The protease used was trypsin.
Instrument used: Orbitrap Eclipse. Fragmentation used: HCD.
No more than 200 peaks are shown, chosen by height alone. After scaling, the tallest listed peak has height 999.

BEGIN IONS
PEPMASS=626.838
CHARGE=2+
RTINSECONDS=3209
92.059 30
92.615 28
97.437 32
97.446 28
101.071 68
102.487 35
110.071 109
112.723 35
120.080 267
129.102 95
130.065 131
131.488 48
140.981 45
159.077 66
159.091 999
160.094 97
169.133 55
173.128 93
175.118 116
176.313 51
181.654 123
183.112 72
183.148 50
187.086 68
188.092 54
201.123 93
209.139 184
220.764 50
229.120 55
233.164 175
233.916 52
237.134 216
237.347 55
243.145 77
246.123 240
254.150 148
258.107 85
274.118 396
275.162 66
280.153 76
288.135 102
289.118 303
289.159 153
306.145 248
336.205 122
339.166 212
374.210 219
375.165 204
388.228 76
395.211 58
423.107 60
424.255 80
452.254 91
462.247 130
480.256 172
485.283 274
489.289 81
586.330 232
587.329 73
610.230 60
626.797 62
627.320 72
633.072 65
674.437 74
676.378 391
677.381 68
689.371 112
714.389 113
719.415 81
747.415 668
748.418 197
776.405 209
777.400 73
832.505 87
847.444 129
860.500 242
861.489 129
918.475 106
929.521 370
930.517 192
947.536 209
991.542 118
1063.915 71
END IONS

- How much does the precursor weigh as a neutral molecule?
  1251.661 Da, obtained as 2 × (m/z − 1.00728).

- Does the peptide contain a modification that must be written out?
  None to report.

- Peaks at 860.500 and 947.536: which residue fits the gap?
  Between the peaks lies a gap of 87.036, matching serine (S), for which the residue mass is 87.032.

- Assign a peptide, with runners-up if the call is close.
  HVVGSPVAISWT
Probability correct: 99%

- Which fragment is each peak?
  110.07	H immonium
159.09	W immonium
160.09	W immonium M+1
173.13	internal-IS-28
183.11	internal-IS-18
201.12	internal-IS
209.14	a2
237.13	b2
246.12	internal-SW-28
274.12	internal-SW
280.15	b6-18^2
288.14	y2-18
289.16	b6^2
306.15	y2
336.21	b3
374.21	b8^2
375.17	y3-18
462.25	b5-18
480.26	b5
676.38	b7
677.38	b7 M+1
719.42	a8
747.42	b8
748.42	b8 M+1
832.51	a9
860.50	b9
929.52	b10-18
930.52	b10-18 M+1
947.54	b10

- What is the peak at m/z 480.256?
  That peak, m/z 480.256, is b5: the first 5 residues (HVVGS), charge 1+.

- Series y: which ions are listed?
  y2.